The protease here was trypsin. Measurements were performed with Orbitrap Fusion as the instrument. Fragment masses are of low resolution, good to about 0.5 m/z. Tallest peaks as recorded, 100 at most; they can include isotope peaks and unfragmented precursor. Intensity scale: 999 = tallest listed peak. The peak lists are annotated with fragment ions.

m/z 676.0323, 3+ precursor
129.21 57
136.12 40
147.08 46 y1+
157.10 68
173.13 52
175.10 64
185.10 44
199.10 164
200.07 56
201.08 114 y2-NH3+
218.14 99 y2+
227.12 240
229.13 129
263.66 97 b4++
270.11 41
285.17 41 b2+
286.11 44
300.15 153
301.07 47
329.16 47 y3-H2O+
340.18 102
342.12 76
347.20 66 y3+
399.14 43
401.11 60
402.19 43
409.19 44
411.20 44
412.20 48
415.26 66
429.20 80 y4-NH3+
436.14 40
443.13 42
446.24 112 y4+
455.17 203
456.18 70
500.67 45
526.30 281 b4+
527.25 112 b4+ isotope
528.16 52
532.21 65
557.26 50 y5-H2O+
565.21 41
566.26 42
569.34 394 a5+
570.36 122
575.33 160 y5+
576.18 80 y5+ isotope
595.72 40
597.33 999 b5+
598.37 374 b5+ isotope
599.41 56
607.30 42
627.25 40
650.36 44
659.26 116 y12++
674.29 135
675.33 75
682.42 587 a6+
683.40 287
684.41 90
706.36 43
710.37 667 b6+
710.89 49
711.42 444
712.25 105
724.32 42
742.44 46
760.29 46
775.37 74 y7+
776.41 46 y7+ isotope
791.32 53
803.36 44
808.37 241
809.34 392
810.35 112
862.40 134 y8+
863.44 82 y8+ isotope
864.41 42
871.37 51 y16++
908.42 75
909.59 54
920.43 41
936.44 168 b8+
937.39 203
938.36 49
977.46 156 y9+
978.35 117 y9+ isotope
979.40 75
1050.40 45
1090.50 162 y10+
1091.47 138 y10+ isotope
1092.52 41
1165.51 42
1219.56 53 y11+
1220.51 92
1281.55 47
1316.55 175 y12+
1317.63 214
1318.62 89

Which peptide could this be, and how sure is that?
RQLQAIPELDSTVEVEAK
Confidence in the match: 0.99

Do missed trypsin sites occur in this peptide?
1, on the C-terminal side of R1.

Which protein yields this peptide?
Rho termination factor-like (Tery_0149, Q11A30), residues 49 to 66.

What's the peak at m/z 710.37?
The ion b6+ accounts for m/z 710.37: the first 6 residues (RQLQAI), charge 1+.

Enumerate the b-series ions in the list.
b2, b4, b5, b6 and b8.